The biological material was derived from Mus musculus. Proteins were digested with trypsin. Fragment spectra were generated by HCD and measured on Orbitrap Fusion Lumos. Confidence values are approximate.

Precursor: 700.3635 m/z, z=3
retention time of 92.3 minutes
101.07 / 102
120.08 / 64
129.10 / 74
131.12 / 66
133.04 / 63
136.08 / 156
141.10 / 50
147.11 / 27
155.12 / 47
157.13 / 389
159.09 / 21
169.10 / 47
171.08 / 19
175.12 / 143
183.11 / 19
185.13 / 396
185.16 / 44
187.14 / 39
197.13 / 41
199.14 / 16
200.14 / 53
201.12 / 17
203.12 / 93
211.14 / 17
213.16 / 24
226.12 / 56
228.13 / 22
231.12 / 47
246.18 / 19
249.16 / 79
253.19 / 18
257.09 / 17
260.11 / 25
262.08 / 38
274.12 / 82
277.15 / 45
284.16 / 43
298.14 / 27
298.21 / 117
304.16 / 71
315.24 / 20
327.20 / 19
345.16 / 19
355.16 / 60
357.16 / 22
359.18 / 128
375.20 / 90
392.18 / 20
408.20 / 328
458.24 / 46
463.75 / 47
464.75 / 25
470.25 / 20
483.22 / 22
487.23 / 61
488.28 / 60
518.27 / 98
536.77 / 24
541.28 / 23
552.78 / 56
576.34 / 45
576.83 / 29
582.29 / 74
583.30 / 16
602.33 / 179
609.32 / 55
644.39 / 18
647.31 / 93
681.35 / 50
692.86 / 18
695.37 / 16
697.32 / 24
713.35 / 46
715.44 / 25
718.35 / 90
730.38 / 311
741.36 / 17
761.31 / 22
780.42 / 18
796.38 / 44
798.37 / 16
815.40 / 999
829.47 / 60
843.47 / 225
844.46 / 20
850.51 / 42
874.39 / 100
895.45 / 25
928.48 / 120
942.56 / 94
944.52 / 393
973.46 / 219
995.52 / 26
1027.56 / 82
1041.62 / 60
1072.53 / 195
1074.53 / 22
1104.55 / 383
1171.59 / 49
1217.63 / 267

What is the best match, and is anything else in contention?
{"IYDPQEGAVVVLPAESQQR": "99%"}

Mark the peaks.
  101.07 immonium Q
  136.08 immonium Y
  175.12 y1
  228.13 int(GAV)
  249.16 a2
  277.15 b2
  298.14 int(PAE)
  298.21 int(VVV)
  327.20 int(GAVV)
  355.16 int(PQE)
  392.18 b3
  408.20 y7^2
  464.75 y8^2
  483.22 int(PQEGA)
  518.27 y4
  582.29 int(PQEGAV)
  647.31 y5
  718.35 y6
  798.37 y7-NH3
  815.40 y7
  874.39 b8
  928.48 y8
  973.46 b9
  1027.56 y9
  1072.53 b10
  1171.59 b11